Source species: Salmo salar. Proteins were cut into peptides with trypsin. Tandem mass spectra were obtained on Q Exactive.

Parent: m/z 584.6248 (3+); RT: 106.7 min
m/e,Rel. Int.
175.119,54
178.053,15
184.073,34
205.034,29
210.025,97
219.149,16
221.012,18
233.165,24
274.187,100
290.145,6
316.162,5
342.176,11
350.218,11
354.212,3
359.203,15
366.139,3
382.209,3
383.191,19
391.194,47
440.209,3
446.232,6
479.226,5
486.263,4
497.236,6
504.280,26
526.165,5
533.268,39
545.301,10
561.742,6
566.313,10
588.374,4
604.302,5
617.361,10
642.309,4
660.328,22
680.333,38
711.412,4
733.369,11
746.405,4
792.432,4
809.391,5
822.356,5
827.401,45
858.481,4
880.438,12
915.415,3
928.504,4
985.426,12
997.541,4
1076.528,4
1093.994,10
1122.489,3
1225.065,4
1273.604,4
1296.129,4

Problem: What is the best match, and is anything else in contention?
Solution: IDGGPGIDTVFFSGDVR
P(correct): 99%

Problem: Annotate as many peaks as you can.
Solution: y1 = 175.119, y2 = 274.187, y4 = 446.232, y5 = 533.268, y6 = 680.333, y7 = 827.401, b5 = 440.209, b6 = 497.236, y7-H2O = 809.391, b6-H2O = 479.226, internal-PGID = 383.191

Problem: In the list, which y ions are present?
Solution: y1, y2, y4, y5, y6 and y7.

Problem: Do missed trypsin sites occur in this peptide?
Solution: No missed sites.

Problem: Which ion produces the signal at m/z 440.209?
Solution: m/z: 440.209 | Ion: b5 | Description: the first 5 residues (IDGGP), charge 1+